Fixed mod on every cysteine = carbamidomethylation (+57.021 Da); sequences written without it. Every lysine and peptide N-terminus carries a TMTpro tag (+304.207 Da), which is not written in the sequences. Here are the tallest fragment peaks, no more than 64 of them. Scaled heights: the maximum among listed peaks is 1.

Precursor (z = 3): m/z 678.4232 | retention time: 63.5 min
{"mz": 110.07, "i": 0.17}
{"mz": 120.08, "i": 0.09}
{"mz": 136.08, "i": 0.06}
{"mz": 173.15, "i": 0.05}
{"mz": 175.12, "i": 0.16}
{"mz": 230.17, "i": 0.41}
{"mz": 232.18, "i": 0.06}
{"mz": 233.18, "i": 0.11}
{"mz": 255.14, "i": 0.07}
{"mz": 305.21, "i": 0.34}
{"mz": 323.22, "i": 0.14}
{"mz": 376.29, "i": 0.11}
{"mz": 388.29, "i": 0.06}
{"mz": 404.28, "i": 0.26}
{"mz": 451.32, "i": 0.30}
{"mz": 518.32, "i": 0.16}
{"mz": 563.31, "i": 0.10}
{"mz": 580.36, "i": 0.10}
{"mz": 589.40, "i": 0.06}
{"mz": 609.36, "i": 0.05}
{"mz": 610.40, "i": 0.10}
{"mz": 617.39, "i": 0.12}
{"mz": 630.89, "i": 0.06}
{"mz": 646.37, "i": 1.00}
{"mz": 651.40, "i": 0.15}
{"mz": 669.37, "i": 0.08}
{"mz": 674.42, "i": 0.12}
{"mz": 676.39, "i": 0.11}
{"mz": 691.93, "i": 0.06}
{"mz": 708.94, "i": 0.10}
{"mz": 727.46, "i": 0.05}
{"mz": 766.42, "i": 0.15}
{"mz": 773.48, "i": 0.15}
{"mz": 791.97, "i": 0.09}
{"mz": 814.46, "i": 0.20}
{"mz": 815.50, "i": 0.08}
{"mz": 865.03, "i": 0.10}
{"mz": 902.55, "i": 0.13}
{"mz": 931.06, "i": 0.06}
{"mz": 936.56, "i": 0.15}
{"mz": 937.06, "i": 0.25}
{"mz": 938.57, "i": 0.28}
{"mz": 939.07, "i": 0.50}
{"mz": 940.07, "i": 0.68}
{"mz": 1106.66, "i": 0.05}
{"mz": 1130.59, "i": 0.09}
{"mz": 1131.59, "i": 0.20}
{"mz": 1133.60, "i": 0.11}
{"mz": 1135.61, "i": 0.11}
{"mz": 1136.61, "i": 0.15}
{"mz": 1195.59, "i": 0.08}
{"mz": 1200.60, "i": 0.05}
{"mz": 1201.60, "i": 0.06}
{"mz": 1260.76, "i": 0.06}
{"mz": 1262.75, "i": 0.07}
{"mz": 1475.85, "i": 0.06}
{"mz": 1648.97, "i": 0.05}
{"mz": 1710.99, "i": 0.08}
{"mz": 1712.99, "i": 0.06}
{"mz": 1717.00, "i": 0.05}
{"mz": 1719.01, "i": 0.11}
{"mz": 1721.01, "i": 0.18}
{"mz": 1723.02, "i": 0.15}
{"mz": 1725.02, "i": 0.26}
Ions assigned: none made
First choice: no reliable match
Precursor neutral mass: 2032.248 Da

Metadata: Taxonomy: Homo sapiens. The proteins underwent trypsin digestion. The instrument in this experiment was Orbitrap Exploris 480; ions were fragmented by HCD.